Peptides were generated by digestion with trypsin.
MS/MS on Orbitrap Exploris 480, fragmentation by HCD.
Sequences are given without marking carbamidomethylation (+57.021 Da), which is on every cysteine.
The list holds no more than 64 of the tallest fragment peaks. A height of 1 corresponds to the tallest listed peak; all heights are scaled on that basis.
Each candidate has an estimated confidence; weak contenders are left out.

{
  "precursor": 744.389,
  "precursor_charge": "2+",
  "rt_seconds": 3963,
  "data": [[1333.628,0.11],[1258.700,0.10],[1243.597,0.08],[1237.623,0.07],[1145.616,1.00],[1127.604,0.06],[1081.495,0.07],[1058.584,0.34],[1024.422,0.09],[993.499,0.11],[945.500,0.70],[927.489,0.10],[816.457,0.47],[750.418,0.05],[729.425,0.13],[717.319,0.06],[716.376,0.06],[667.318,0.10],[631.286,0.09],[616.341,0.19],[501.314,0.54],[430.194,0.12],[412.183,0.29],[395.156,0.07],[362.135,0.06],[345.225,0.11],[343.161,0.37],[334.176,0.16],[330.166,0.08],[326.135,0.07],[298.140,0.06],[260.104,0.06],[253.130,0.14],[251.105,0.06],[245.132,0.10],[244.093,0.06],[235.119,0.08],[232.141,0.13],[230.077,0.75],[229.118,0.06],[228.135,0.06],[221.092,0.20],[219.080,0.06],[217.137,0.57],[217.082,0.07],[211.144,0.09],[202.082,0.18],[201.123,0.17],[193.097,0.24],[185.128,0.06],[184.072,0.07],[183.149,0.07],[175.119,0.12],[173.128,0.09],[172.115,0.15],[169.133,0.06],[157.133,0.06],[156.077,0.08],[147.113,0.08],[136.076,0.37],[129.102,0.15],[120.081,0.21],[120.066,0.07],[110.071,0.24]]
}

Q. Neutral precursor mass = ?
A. 1486.763 Da, the result of (m/z minus 1.00728) times 2.

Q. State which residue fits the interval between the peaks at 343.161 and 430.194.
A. The spacing comes out at 87.033. That corresponds to serine (S), residue mass 87.032.

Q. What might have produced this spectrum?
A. NDISIESLDGVIGR, probability 0.99

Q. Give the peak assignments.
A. 173.13 (int IS-CO) | 175.12 (y1+) | 201.12 (int IS) | 202.08 (a2+) | 217.08 (int ES) | 229.12 (int DI) | 230.08 (b2+) | 232.14 (y2+) | 326.14 (b3-NH3+) | 330.17 (int SIE) | 343.16 (b3+) | 345.23 (y3+) | 412.18 (b4-H2O+) | 430.19 (b4+) | 501.31 (y5+) | 616.34 (y6+) | 729.43 (y7+) | 816.46 (y8+) | 927.49 (y9-H2O+) | 945.50 (y9+) | 1058.58 (y10+) | 1127.60 (y11-H2O+) | 1145.62 (y11+) | 1258.70 (y12+)

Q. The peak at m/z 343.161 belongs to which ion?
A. That's b3+ at m/z 343.161, in other words the first 3 residues (NDI), charge 1+.